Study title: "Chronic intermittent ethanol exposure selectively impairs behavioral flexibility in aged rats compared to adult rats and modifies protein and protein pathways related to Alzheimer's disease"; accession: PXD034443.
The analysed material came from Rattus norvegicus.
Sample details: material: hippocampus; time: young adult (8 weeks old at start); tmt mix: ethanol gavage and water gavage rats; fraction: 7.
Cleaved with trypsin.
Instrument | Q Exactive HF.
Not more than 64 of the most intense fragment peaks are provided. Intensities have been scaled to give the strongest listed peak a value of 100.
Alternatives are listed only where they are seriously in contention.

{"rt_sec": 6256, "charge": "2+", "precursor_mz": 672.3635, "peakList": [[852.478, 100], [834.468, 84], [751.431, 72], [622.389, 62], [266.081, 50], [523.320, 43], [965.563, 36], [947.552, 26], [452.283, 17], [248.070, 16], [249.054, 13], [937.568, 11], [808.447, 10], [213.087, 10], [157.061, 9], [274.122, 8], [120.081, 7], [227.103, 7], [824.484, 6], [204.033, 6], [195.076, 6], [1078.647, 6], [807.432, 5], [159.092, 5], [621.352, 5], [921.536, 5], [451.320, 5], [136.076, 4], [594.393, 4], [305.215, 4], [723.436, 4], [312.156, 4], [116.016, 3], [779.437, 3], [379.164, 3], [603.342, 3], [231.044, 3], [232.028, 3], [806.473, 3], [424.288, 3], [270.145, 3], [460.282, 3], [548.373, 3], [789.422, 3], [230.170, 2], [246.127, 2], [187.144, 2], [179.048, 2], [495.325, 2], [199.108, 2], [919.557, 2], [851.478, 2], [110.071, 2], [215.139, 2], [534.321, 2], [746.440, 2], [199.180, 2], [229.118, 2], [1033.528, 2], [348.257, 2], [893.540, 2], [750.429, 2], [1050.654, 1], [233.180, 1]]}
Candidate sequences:
- [TMTpro]-FAVETLIC[Carbamidomethyl]S (confidence 0.99)
Chemical formula: C54[13C]7H99N11[15N]2O18S; Bond coverage: 7 of 8; Protein: Integral membrane protein 2B (Itm2b, Q5XIE8); Residues: 258-266; Organism: Rattus norvegicus; Measured neutral mass: 1342.712 Da
Ions assigned:
266.081	y2
379.164	y3
452.283	b1
523.320	b2
622.389	b3
751.431	b4
852.478	b5
965.563	b6
1078.647	b7
248.070	y2-H2O
834.468	b5-H2O
947.552	b6-H2O
424.288	a1
495.325	a2
594.393	a3
723.436	a4
824.484	a5
937.568	a6
1050.654	a7
187.144	int TL-CO
215.139	int TL
229.118	int VE
246.127	int IC[Carbamidomethyl]-CO
274.122	int IC[Carbamidomethyl]
120.081	imm. F
305.215	whole tag